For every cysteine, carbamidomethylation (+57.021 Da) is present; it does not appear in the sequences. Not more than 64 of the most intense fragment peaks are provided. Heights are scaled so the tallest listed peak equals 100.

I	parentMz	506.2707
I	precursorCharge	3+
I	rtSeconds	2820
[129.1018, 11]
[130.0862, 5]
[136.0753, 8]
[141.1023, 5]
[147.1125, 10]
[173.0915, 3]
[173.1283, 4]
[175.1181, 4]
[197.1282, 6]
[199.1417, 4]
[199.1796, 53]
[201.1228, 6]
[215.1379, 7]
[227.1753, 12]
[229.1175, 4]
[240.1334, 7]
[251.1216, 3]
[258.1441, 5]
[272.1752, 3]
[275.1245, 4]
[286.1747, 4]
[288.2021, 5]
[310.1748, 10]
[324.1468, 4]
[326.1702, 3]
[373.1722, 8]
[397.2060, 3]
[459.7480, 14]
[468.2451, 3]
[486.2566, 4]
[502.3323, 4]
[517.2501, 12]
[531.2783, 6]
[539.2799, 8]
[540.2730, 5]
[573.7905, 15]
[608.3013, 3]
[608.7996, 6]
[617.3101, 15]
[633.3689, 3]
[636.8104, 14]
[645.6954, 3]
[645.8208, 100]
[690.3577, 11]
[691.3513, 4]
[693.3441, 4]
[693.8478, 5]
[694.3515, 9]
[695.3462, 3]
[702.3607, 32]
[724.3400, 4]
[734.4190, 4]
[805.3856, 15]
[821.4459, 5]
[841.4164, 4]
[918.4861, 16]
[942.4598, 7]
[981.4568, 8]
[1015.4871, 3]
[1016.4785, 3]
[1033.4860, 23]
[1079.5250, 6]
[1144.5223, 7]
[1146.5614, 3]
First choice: not identified
Measured neutral mass: 1515.790 Da

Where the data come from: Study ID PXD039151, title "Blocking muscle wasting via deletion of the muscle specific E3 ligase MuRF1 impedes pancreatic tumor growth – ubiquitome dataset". The sample under study is from Mus musculus. Sample details: material: tibialis anterior muscle (pooled); extract: diGly (K-ε-GG) ubiquitin remnant peptide enrichment. Peptides were generated by digestion with trypsin. Fragmentation by HCD; spectra measured on Orbitrap Fusion Lumos.